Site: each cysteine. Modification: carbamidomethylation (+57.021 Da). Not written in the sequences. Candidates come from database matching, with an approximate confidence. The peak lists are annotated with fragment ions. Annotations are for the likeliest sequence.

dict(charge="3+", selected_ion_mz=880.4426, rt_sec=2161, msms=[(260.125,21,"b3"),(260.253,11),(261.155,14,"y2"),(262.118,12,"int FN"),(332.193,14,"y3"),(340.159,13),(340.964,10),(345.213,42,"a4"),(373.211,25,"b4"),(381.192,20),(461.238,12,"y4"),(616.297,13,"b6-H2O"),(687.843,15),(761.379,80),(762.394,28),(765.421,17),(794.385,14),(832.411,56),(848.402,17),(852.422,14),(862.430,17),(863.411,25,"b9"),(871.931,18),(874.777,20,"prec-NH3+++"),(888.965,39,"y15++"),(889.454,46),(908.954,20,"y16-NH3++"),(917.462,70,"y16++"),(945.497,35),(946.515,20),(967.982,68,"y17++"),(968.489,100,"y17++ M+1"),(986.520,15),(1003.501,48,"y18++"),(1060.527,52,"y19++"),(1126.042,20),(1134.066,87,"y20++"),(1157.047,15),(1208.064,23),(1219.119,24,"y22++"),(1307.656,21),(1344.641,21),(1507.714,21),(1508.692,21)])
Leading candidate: TTGIFNATGPSQDLLMRDFLEANK [90%]
PTMs: none
Precursor mass error: -0.0 ppm
Explained intensity: 55%
Backbone bonds with an ion: 11 of 23
Order taken from the database: P10-L20, N23-K24

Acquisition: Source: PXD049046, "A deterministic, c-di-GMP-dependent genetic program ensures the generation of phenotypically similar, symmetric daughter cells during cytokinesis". Sample source (organism): Myxococcus xanthus. The sample: material: cells; treatment: biotin 100 µM and cephalexin 35 µg/ml; time: 4 h; medium: 1% CTT liquid medium; extract: streptavidin enrichment of biotinylated proteins, on-bead tryptic digest. Digestion: trypsin. Instrument used: Orbitrap Exploris 480. Fragmentation used: HCD.